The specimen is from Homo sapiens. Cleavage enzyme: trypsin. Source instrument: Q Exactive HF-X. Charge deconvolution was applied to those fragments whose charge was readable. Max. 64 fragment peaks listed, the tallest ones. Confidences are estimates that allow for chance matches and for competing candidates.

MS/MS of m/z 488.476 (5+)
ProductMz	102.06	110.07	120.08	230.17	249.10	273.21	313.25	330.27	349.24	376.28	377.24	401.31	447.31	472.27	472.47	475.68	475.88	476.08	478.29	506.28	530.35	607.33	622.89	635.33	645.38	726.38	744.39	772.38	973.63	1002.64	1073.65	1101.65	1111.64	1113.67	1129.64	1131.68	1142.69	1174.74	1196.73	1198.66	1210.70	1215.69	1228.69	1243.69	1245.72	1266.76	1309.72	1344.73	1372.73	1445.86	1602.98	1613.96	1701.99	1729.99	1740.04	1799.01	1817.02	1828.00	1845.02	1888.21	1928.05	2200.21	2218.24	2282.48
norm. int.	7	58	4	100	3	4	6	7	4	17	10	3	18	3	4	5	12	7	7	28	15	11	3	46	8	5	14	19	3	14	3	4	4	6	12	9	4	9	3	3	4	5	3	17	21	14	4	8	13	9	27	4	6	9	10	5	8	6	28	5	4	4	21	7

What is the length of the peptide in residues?
Residue count: 12.

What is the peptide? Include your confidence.
(tmt)-FEEHK(tmt)NEK(tmt)DM(ox)AK(tmt) [99%]

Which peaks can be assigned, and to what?
230.17 (cleaved tag), 110.07 (imm(H)), 635.33 (b3), 506.28 (b2), 1845.02 (b9), 1602.98 (y8-CH4SO), 1245.72 (y7-CH4SO), 772.38 (b4), 447.31 (y2), 1243.69 (b6), 376.28 (y1), 530.35 (y3-CH4SO), 1002.64 (y5-CH4SO), 744.39 (a4), 1372.73 (b7), 1129.64 (b5), 475.88 (precursor-CH4SO 5+ M+1), 607.33 (a3), 1740.04 (y9-CH4SO), 377.24 (b1), 1729.99 (b8), 1131.68 (y6-CH4SO), 645.38 (y4-CH4SO), 1817.02 (a9), 1344.73 (a7), 478.29 (a2), 102.06 (imm(E)), 476.08 (precursor-CH4SO 5+ M+2), 1701.99 (a8), 1828.00 (b9-NH3), 475.68 (precursor-CH4SO 5+), 1215.69 (a6), 1928.05 (b10-CH4SO), 120.08 (imm(F)), 1111.64 (b5-H2O), 1101.65 (a5), 1309.72 (y7), 349.24 (a1)

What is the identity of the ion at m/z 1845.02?
At m/z 1845.02 the ion is b9, which denotes the first 9 residues (FEEHKNEKD), charge 1+.

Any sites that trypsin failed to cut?
Missed cleavage count: 2; located after K5 and K8.

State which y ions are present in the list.
y1, y2 and y7.